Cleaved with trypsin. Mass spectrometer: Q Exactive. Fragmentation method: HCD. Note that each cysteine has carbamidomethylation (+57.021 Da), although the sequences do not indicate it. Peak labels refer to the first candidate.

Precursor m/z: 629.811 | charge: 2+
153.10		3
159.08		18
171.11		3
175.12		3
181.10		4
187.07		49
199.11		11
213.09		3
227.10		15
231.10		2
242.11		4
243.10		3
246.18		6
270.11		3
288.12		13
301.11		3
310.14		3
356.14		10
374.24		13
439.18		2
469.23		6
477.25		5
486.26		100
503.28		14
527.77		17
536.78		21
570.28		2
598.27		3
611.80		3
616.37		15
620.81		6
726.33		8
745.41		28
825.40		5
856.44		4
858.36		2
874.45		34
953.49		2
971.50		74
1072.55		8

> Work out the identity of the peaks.
246.18 (y2 +VK), 374.24 (y4 +GA), 503.28 (y5 +E), 616.37 (y6 +I), 745.41 (y7 +E), 874.45 (y8 +E), 971.50 (y9 +P), 486.26 (y9++), 1072.55 (y10 +T), 536.78 (y10++), 187.07 (b2 +GE), 288.12 (b3 +T), 856.44 (y8-H2O), 953.49 (y9-H2O), 477.25 (y9-H2O++), 527.77 (y10-H2O++), 270.11 (b3-H2O), 159.08 (a2), 620.81 (p-H2O++), 171.11 (int. AV), 181.10 (int. TP-H2O), 199.11 (int. TP), 213.09 (int. ET-H2O), 227.10 (int. PE), 231.10 (int. ET), 356.14 (int. PEE), 469.23 (int. PEEI), 598.27 (int. PEEIE)

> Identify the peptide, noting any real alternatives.
GETPEEIEGAVK (prob. 0.99)